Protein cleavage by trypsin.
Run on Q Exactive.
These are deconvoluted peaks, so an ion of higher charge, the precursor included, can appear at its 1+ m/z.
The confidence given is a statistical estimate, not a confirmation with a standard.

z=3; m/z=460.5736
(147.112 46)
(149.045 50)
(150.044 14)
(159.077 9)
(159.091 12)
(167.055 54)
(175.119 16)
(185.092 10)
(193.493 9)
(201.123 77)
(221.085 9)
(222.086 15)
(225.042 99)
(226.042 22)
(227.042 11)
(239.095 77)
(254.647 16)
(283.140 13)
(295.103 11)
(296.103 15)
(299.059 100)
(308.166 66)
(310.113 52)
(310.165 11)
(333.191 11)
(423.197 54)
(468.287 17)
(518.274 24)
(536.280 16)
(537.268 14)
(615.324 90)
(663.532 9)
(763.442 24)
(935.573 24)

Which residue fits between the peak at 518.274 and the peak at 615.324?
Taking the difference yields 97.050, in agreement with proline (P), residue mass 97.053.

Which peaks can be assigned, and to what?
{"615.324": "y5", "308.166": "y5 2+", "423.197": "b4", "310.113": "b3", "147.112": "y1", "518.274": "y4", "536.280": "b5", "283.140": "int. PGQ", "159.091": "imm W", "333.191": "y2"}

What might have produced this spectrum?
DGHLIQTPGQWK (confidence 99%)

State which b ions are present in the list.
b3, b4 and b5.

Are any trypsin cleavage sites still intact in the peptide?
Missed sites: 0.

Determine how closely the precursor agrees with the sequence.
The error is -0.3 ppm, given a calculated m/z of 460.5737.

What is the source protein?
C2H2-type domain-containing protein (CELE_Y6B3B.9, Q9U1T1), residues 247 to 258.